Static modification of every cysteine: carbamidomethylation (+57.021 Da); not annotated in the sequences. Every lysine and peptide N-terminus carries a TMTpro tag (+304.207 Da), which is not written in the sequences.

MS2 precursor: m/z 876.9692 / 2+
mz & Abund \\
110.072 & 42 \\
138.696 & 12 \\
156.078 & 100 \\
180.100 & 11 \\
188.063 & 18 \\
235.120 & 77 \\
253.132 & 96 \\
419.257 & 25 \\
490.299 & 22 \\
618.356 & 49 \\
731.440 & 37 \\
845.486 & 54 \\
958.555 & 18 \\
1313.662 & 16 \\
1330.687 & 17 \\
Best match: NAQLNIEQDVAPH 99%
PTMs: only the fixed ones
Elemental formula: C69[13C]7H122N20[15N]2O25
Monoisotopic mass: 1751.9127 Da
Error: +6.4 ppm
Protein: Nicotinamide phosphoribosyltransferase (Nampt, Q99KQ4)
Position in protein: 479-491
Precursor neutral mass: 1751.924 Da
Peak assignments:
ion	m/z
imm. H	110.072
y1	156.078
y2-H2O	235.120
y2	253.132
b1	419.257
b2	490.299
b3	618.356
b4	731.440
b5	845.486
b6	958.555
b9-NH3	1313.662
b9	1330.687

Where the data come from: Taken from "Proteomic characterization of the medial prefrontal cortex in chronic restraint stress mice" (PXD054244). The biological source of the sample is Mus musculus. Conditions of this sample: material: medial prefrontal cortex. Proteins were digested with trypsin. Tandem mass spectra were obtained on Orbitrap Fusion Lumos.